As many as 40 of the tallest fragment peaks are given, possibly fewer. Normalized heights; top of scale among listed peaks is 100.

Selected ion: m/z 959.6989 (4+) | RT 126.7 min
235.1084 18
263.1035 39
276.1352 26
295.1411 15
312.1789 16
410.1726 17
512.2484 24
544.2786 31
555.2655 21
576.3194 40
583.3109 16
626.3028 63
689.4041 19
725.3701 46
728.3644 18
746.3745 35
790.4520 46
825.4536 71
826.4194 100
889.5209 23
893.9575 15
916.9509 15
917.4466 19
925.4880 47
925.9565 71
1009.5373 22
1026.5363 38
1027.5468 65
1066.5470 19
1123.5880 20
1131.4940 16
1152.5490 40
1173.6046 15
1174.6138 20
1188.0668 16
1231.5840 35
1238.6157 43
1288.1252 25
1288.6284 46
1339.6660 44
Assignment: FN[Deamidated]FQGTC[Carbamidomethyl]EYLLSAPC[Carbamidomethyl]HGPPLGAEN[Deamidated]FTVTVANEHR, 75%; or FNFQGTC[Carbamidomethyl]EYLLSAPC[Carbamidomethyl]HGPPLGAEN[Deamidated]FTVTVANEHR selected as M+1, 10%
A deamidated peptide is hard to tell from a heavier isotope of the unmodified one.
Protein match: IgGFc-binding protein (FCGBP, Q9Y6R7)
Residues: 2088-2121
Peaks accounted for for the first candidate: 826.4194 y7, 626.3028 y5, 925.4880 y8, 1288.6284 y11, 725.3701 y6, 1152.5490 y21²⁺, 263.1035 b2, 1026.5363 y9, 1231.5840 y23²⁺, 276.1352 int. FQ, 1288.1252 y24²⁺, 555.2655 y4, 1174.6138 y10 isotope, 235.1084 a2, 410.1726 b3, 1188.0668 y22²⁺, 312.1789 y2, 1173.6046 y10

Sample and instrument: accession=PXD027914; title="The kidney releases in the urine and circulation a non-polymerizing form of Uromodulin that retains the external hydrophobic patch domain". The analysed material came from Homo sapiens. Experimental condition: method: Orbitrap Fusion Lumos, trypsin digest, EThcD. The protease used was trypsin. Acquired with HCD fragmentation.